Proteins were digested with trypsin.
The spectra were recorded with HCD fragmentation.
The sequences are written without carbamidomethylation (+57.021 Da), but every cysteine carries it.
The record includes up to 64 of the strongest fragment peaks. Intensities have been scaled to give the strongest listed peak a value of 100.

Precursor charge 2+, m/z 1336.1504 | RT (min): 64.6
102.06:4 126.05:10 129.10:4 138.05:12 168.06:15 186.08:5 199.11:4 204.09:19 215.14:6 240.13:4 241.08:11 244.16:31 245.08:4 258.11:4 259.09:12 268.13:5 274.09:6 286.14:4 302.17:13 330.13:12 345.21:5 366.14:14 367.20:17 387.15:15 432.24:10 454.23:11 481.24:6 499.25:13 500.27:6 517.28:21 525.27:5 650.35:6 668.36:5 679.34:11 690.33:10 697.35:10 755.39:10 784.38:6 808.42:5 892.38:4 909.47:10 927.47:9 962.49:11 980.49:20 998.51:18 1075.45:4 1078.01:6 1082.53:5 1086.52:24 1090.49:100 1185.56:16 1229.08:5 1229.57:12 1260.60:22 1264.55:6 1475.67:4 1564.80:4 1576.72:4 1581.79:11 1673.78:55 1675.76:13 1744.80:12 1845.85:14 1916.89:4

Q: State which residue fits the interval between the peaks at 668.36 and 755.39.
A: With a residue mass of 87.03, serine (S) matches the gap of 87.03.

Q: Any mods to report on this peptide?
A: Nope.

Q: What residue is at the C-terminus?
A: Lysine, symbol K.

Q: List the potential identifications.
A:
1. TLSPTPASATAPTSQGIPTSDEESTPK, 0.99

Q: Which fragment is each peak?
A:
mz,ion
102.06,imm(E)
129.10,y1-H2O
199.11,int PT
215.14,b2
241.08,int EE-H2O
244.16,y2
245.08,int DE
259.09,int EE
268.13,int SPT-H2O
286.14,int SPT
302.17,b3
345.21,y3
367.20,int PTPA
432.24,y4
454.23,int PTPAS
499.25,int PASATA
500.27,b5
525.27,int PTPASA
650.35,b7-H2O
668.36,b7
690.33,y6
755.39,b8
808.42,b9-H2O
892.38,y8
909.47,b10-H2O
927.47,b10
980.49,b11-H2O
998.51,b11
1078.01,y22-NH3²⁺
1086.52,y22²⁺
1090.49,y10
1185.56,y24²⁺
1229.08,y25²⁺
1229.57,y25²⁺ 13C
1260.60,y12
1475.67,y14
1564.80,b17-NH3
1576.72,y15
1581.79,b17
1673.78,y16
1744.80,y17
1845.85,y18
1916.89,y19

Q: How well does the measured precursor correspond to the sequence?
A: The calculated m/z comes out at 1336.1509, for an error of -0.4 ppm.

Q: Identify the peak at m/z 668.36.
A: The identity of the m/z 668.36 peak is b7: the first 7 residues (TLSPTPA), charge 1+.